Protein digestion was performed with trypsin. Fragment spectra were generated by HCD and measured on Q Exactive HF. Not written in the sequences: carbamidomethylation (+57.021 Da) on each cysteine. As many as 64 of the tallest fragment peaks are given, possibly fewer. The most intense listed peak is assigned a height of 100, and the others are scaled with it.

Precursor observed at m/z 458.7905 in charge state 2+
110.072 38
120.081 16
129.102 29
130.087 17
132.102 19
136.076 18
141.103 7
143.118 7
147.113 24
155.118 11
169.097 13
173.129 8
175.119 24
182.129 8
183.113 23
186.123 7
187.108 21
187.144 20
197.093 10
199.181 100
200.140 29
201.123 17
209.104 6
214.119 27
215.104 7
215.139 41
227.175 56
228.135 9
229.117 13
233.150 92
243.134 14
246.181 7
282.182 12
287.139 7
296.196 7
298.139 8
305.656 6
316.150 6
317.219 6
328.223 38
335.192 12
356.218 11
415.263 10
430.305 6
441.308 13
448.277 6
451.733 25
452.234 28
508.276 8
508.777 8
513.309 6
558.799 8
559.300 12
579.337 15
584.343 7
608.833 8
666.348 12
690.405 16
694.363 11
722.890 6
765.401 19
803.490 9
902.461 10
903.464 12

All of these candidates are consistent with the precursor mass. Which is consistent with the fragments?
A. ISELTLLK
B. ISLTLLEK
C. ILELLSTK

C.

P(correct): 0.99
Labelled peaks: 129.102 (y(1)-18), 130.087 (y(1)-17), 147.113 (y(1)), 199.181 (a(2)), 227.175 (b(2)), 328.223 (a(3)), 335.192 (y(3)), 356.218 (b(3)), 448.277 (y(4)), 690.405 (y(6)), 803.490 (y(7))